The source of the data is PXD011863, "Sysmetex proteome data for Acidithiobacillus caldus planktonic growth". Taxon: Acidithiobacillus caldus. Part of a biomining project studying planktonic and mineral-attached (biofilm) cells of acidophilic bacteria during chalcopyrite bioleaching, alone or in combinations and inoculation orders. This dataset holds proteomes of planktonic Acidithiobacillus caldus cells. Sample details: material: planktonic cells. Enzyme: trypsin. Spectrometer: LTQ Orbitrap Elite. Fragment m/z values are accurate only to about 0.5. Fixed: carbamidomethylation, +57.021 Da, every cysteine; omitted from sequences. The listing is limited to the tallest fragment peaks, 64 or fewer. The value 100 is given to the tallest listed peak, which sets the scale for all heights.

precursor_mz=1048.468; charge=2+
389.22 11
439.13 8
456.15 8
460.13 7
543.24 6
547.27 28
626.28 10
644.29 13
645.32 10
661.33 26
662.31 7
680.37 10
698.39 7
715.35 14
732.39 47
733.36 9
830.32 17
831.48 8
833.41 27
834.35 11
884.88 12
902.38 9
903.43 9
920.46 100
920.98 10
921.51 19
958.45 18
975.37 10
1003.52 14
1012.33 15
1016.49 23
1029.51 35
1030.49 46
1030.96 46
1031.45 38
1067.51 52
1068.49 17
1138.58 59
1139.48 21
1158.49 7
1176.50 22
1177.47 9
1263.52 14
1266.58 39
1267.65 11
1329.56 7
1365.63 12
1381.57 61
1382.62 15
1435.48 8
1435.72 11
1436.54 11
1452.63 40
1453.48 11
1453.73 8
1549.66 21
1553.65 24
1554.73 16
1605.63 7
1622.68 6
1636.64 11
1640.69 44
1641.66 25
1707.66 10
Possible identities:
- ANAAQSTADQAM(ox)STANSANQK (99%)
Modifications: oxidation on M12
Molecular formula: C80H134N28O36S
Matched intensity: 76%
Backbone bonds with an ion: 15 of 20
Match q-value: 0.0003
Source protein: Lipoprotein (BAE27_07900, A0A1E7YZ59)
Position in protein: 63-83
Labelled peaks: 389.22 = y3, 439.13 = b5-NH3, 456.15 = b5, 460.13 = y4, 543.24 = b6, 547.27 = y5, 626.28 = b7-H2O, 644.29 = b7, 661.33 = y6, 662.31 = y6 iso1, 698.39 = b8-NH3, 715.35 = b8, 732.39 = y7, 733.36 = y7 iso1, 830.32 = b9, 831.48 = b9 iso1, 833.41 = y8, 834.35 = y8 iso1, 884.88 = y17++, 902.38 = y9-H2O, 903.43 = y9-NH3, 920.46 = y9, 958.45 = b10, 1029.51 = b11, 1067.51 = y10, 1068.49 = y10 iso1, 1138.58 = y11, 1139.48 = y11 iso1, 1158.49 = b12-H2O, 1176.50 = b12, 1177.47 = b12 iso1, 1263.52 = b13, 1266.58 = y12, 1267.65 = y12 iso1, 1381.57 = y13, 1382.62 = y13 iso1, 1452.63 = y14, 1453.48 = y14 iso1, 1549.66 = b16, 1553.65 = y15, 1554.73 = y15 iso1, 1622.68 = y16-H2O, 1636.64 = b17, 1640.69 = y16, 1641.66 = y16 iso1, 1707.66 = b18